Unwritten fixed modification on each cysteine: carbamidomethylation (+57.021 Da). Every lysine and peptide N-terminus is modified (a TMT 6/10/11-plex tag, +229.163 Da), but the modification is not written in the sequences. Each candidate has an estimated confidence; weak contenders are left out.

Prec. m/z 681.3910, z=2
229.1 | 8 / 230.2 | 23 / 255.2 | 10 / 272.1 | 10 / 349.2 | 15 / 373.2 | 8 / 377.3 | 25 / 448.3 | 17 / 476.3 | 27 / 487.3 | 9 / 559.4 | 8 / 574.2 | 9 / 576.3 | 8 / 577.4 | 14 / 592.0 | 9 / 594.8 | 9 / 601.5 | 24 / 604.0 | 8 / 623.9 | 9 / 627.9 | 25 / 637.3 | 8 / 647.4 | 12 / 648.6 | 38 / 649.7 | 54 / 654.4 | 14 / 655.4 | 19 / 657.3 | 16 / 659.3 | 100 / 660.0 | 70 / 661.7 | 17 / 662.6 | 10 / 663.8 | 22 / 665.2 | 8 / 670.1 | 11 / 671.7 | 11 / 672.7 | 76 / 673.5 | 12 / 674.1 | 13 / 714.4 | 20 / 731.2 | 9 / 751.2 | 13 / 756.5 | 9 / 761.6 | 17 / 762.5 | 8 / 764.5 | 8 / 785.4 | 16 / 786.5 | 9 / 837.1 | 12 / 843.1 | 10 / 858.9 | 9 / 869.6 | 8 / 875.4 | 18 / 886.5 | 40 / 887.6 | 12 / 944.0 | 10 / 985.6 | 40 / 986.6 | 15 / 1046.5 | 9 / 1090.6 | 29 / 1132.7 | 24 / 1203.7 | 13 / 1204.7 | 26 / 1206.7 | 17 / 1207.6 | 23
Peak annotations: 272.1 = y2 +PR, 373.2 = y3 +T, 487.3 = y4 +N, 601.5 = y5 +N, 714.4 = y6 +I, 785.4 = y7 +A, 886.5 = y8 +T, 985.6 = y9 +V, 377.3 = b1 +F, 476.3 = b2 +V, 577.4 = b3 +T, 648.6 = b4 +A, 761.6 = b5 +I, 875.4 = b6 +N, 1090.6 = b8 +NT, 255.2 = y2-17, 559.4 = b3-18, 349.2 = a1, 448.3 = a2, 672.7 = p-18(2+), 762.5 = b5 13C, 786.5 = y7 13C, 887.6 = y8 13C, 986.6 = y9 13C
Sequence: FVTAINNTPR (very high, 99%)
PTMs: only the fixed ones
Molecular formula: C58[13C]4H101N16[15N]O17
Precursor error: +0.6 ppm
Explained intensity: 42%
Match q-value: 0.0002
From protein: DENN domain-containing protein 5A (DENND5A, Q6IQ26)
Taxon: Homo sapiens
Neutral mass: 1360.767 Da

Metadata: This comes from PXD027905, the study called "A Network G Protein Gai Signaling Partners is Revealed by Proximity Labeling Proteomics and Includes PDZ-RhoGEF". Biological source: Homo sapiens. Cleaved with trypsin. Fragmentation: CID; instrument: Orbitrap Fusion. Fragment m/z values are accurate only to about 0.5.